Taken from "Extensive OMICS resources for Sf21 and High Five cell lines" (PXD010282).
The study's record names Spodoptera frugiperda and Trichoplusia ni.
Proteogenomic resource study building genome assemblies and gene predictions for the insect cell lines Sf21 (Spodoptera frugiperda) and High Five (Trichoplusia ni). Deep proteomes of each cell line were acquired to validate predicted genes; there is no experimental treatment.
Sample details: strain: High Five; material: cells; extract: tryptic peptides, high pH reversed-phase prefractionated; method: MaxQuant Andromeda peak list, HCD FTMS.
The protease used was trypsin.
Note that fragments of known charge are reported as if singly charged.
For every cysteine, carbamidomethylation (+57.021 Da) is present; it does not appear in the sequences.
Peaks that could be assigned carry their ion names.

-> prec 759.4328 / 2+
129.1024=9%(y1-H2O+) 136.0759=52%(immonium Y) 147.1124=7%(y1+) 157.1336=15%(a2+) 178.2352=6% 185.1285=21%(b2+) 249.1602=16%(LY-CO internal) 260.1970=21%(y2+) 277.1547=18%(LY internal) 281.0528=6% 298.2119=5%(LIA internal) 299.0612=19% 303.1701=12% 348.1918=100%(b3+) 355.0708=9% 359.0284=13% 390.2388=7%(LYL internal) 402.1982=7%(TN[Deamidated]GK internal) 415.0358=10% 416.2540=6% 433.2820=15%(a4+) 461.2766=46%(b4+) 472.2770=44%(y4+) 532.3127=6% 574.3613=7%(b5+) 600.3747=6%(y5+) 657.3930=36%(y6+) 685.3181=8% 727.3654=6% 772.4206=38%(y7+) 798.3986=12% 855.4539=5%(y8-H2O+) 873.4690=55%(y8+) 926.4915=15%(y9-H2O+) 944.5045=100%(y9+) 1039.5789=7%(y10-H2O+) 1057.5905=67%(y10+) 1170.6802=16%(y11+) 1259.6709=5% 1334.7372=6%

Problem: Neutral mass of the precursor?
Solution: It comes to 1516.851 Da, via (m/z − 1.00728) × 2.

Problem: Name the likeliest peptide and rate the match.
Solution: ALYLIATN[Deamidated]GKPDIK [99%]

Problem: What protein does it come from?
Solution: non-specific serine/threonine protein kinase (LOC118262202, A0A9R0CU19, Spodoptera frugiperda), residues 517 to 530; number of other genes with the same peptide: 2.

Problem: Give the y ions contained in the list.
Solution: y1, y2, y4, y5, y6, y7, y8, y9, y10 and y11.

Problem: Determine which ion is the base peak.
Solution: mz=944.5045; ion=y9+; description=the last 9 residues (ATNGKPDIK), charge 1+